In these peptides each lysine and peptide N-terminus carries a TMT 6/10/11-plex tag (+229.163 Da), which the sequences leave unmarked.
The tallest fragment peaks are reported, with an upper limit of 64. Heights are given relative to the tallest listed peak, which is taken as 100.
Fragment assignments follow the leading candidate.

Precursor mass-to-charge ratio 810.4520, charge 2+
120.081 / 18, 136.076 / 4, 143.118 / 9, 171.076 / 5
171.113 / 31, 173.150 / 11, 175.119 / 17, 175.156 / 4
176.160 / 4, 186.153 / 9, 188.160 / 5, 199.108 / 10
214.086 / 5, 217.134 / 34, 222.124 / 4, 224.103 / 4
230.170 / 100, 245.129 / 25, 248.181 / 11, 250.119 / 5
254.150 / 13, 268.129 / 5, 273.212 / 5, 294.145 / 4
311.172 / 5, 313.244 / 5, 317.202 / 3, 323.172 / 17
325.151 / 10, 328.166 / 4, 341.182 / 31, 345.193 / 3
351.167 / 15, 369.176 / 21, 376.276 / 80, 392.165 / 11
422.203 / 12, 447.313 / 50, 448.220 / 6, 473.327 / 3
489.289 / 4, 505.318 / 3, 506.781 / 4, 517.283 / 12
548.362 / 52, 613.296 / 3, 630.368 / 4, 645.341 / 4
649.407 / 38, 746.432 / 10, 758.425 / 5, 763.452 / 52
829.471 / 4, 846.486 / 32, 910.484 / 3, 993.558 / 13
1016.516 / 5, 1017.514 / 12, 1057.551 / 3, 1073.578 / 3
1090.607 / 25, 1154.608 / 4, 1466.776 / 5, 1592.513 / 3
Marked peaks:
  230.17 cleaved tag
  376.28 y1
  489.29 a3
  505.32 y2
  517.28 b3
  630.37 b4
  645.34 y9^2
  758.43 b5
  1016.52 b7
Proposed peptide: TGELQEEVEK - 90%
PTMs: only the fixed ones | Chemical formula: C64[13C]8H120N14[15N]2O25 | Theoretical neutral mass: 1618.8820 Da | Mass error: +4.6 ppm | Intensity explained: 24% | Cleavages seen: 7 of 9 | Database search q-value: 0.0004 | Precursor neutral mass: 1618.889 Da | Order not shown by the fragments: G2-E3

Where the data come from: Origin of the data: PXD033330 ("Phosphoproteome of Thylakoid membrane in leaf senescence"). The sample is from Arabidopsis thaliana. Experimental condition: material: leaf thylakoid membrane; extract: phosphopeptides (Fe3+-NTA IMAC enrichment); fraction: 03. Proteins were cut into peptides with trypsin. Source instrument: Q Exactive.